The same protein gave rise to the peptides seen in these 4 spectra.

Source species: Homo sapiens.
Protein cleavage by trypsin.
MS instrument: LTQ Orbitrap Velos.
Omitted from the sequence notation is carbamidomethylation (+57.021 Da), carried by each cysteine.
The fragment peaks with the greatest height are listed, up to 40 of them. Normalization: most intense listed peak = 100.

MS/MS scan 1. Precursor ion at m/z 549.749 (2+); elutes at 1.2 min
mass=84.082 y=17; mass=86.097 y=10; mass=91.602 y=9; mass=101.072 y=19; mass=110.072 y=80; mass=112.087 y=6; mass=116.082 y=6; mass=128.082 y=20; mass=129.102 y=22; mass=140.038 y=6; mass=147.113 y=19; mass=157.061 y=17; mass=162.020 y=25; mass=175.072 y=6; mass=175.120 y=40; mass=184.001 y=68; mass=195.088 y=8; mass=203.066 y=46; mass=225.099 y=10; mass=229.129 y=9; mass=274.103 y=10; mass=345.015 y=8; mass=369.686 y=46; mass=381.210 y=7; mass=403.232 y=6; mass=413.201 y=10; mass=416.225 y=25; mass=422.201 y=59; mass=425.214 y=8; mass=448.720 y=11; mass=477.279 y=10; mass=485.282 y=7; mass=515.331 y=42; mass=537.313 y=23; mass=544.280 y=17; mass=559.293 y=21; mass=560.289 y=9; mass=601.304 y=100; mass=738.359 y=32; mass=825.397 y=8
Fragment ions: imm. Q = 101.07 | imm. H = 110.07 | imm. R-NH3 = 112.09 | a(2)+ = 175.07 | y(1)+ = 175.12 | internal HG = 195.09 | b(2)+ = 203.07 | internal SH = 225.10 | b(3)+ = 274.10 | y(7)++ = 369.69 | y(8)++ = 413.20 | y(4)+ = 416.23 | y(9)++ = 448.72 | y(5)+ = 544.28 | y(6)+ = 601.30 | y(7)+ = 738.36 | y(8)+ = 825.40
Assignment: SDASHGQSGPR
How sure: high
Other contenders: none close

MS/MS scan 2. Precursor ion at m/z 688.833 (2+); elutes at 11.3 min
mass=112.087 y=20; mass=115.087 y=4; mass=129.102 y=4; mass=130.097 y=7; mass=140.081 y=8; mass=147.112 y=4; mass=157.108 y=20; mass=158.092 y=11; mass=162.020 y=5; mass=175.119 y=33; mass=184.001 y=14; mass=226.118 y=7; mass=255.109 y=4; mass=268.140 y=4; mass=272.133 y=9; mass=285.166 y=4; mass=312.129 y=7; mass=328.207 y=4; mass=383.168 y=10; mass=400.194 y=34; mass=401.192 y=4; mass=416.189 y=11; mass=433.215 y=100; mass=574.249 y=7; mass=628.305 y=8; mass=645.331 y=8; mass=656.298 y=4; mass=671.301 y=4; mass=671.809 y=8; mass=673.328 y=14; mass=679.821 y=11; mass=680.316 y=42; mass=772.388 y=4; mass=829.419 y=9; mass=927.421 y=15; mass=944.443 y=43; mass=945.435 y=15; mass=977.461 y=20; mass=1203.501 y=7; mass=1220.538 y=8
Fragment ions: imm. R-NH3 = 112.09 | y(1)-H2O+ = 157.11 | y(1)-NH3+ = 158.09 | y(1)+ = 175.12 | b(2)-NH3+ = 268.14 | y(2)-NH3+ = 272.13 | b(2)+ = 285.17 | b(3)-NH3+ = 383.17 | b(3)+ = 400.19 | y(4)-NH3+ = 416.19 | y(4)+ = 433.22 | b(5)+ = 574.25 | a(6)+ = 645.33 | b(6)-NH3+ = 656.30 | b(6)+ = 673.33 | precursor-H2O++ = 679.82 | precursor-NH3++ = 680.32 | b(7)+ = 772.39 | b(8)+ = 829.42 | b(9)-NH3+ = 927.42 | b(9)+ = 944.44 | y(10)+ = 977.46 | y(12)+ = 1220.54
Assignment: RQDSSVVGDSGNR
How sure: fairly high
Other contenders: none close

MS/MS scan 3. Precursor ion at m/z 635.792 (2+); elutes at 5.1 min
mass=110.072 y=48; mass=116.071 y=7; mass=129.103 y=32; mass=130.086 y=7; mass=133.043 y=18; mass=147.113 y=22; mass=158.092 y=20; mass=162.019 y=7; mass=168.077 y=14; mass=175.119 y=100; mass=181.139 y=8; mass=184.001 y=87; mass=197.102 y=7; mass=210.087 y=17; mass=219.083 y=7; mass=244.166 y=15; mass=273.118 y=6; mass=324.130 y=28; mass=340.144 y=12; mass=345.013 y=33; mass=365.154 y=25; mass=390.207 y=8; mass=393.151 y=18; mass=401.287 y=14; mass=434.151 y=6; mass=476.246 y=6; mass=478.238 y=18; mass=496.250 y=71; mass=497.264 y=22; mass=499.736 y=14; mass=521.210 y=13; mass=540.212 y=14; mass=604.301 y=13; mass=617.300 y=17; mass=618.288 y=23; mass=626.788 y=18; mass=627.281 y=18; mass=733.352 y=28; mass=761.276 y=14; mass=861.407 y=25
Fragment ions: imm. H = 110.07 | a(2)+ = 158.09 | b(2)-H2O+ = 168.08 | y(1)+ = 175.12 | b(3)+ = 273.12 | b(4)-NH3+ = 393.15 | y(4)+ = 476.25 | y(8)++ = 499.74 | b(5)-NH3+ = 521.21 | y(5)+ = 604.30 | precursor-H2O++ = 626.79 | precursor-NH3++ = 627.28 | y(6)+ = 733.35 | y(7)+ = 861.41
Assignment: QGSHQEQSVDR
How sure: high
Other contenders: none close

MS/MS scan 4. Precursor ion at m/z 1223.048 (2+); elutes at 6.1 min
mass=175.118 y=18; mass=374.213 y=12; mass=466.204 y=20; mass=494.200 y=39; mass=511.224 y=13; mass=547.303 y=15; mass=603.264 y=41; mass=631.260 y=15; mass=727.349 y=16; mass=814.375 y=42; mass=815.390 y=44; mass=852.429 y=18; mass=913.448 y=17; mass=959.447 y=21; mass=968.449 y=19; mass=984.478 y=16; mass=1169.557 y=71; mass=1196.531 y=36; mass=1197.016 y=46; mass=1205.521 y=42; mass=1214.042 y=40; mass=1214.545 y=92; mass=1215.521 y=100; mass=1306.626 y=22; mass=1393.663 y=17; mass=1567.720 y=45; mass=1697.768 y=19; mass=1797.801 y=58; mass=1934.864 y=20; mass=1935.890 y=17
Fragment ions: y(1)+ = 175.12 | y(3)+ = 374.21 | internal HEQA = 466.20 | b(5)-NH3+ = 494.20 | b(5)+ = 511.22 | b(6)-NH3+ = 631.26 | y(6)+ = 727.35 | y(7)+ = 814.38 | y(8)+ = 913.45 | y(9)+ = 984.48 | y(11)+ = 1169.56 | precursor-H2O++ = 1214.04 | precursor-NH3++ = 1214.55 | y(12)+ = 1306.63 | y(13)+ = 1393.66 | y(15)+ = 1567.72 | y(17)+ = 1797.80 | y(18)+ = 1934.86
Assignment: QSGTHHTESSSHGQAVSSHEQAR
How sure: high
Other contenders: none close

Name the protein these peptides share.
Filaggrin (FLG, P20930).